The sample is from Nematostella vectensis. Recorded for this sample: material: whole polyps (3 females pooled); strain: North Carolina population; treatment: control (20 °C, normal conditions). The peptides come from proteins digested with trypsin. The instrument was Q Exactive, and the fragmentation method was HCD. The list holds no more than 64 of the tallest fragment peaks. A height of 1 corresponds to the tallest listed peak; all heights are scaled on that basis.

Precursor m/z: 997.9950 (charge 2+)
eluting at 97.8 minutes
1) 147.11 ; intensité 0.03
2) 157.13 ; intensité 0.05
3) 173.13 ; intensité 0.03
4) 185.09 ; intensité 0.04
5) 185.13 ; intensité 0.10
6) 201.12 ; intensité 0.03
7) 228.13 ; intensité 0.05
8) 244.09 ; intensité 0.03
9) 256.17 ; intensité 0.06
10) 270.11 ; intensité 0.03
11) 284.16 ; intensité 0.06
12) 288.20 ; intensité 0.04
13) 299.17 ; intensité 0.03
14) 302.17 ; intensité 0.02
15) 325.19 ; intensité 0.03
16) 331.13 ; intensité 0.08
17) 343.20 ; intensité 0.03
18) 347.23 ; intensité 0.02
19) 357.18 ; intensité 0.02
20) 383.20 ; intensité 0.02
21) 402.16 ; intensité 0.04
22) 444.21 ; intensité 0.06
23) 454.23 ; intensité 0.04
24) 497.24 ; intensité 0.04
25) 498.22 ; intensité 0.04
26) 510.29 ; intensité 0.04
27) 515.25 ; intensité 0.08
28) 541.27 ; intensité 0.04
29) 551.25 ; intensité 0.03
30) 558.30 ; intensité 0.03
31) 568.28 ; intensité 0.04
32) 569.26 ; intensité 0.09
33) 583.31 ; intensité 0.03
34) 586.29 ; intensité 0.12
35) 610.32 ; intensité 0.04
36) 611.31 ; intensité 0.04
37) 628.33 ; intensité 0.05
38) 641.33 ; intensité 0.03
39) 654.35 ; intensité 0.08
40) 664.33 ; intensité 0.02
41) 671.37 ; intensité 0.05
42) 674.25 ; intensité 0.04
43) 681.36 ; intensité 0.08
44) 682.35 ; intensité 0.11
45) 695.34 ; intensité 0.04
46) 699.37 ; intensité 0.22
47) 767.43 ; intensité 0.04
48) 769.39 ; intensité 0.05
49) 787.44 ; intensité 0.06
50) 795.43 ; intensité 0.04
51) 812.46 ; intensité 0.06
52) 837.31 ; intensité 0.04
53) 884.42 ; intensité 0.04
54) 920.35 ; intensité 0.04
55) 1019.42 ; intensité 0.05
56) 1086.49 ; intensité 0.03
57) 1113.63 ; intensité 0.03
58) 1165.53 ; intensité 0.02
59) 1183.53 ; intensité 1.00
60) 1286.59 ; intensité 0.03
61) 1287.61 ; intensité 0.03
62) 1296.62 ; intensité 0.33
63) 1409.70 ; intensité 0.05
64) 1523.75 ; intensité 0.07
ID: ALASENIIPSDDQMYTVK
Probability: 99%
Modifications: none
Elemental formula: C86H139N21O31S
Monoisotopic mass: 1993.9667 Da
Mass error: +4.4 ppm
Bonds covered: 13 of 17
Matched peaks:
1183.53	y10
1296.62	y11
699.37	b7
586.29	b6
682.35	b7-NH3
185.13	b2
569.26	b6-NH3
681.36	b7-H2O
331.13	internal-SEN
1523.75	y13
444.21	internal-SENI
256.17	b3
812.46	b8
228.13	internal-NI
157.13	a2
769.39	y6
1409.70	y12
671.37	a7
795.43	b8-NH3
185.09	internal-PS
454.23	b5-H2O
674.25	internal-PSDDQM
568.28	b6-H2O
510.29	y4
402.16	internal-ASEN
884.42	y7
201.12	internal-TV
325.19	b4-H2O
173.13	internal-TV-CO
1086.49	y9
244.09	internal-EN
147.11	y1
343.20	b4
357.18	internal-ENI
1165.53	y10-H2O
347.23	y3